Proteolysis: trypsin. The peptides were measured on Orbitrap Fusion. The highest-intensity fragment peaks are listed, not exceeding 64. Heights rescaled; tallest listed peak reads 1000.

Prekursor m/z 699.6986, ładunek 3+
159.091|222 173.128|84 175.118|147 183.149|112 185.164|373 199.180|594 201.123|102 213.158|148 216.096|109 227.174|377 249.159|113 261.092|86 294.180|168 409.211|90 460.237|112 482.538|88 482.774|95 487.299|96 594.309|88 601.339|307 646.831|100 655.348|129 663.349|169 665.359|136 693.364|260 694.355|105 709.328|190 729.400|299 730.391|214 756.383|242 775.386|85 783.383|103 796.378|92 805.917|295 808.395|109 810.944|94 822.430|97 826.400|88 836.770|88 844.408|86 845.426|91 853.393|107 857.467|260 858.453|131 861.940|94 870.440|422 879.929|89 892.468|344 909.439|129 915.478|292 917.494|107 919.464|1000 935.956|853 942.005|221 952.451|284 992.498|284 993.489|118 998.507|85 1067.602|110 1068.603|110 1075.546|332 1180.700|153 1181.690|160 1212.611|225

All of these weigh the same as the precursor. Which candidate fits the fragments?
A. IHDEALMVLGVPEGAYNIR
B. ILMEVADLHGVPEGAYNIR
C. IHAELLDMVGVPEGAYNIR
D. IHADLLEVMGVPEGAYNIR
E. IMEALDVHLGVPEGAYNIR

It is B, ILMEVADLHGVPEGAYNIR.

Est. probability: 99%
Ions assigned: 175.12: y1; 199.18: a2; 227.17: b2; 261.09: internal-ME; 460.24: y8++; 663.35: y12++; 693.36: y6; 756.38: y14++; 805.92: y15++; 870.44: y16++; 919.46: y8; 935.96: y17++; 992.50: y18++; 1075.55: y10; 1212.61: y11